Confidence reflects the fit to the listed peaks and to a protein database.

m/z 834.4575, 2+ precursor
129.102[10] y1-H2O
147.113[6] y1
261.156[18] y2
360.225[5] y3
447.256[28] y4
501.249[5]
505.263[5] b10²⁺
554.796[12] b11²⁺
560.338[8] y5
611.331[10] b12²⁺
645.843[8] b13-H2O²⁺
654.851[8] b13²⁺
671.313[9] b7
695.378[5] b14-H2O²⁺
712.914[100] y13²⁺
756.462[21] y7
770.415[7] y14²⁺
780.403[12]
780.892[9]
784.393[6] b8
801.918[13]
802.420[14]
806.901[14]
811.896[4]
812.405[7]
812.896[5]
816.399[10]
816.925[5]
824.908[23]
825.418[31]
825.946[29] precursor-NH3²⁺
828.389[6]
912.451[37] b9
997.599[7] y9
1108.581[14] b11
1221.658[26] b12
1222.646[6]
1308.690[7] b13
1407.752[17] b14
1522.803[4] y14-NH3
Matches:
- GADVRGDLQPVISVNK (0.99)
PTMs: none
Theoretical neutral mass: 1666.9002 Da
Error: +0.1 ppm
Backbone bonds with an ion: 11 of 15
Measured neutral mass: 1666.900 Da
Order not fixed by the main ion series: G1-A2, V4-D7

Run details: Experimental condition: run type: standard. The peptide ions were fragmented by HCD. Sample: chemically synthesised peptides.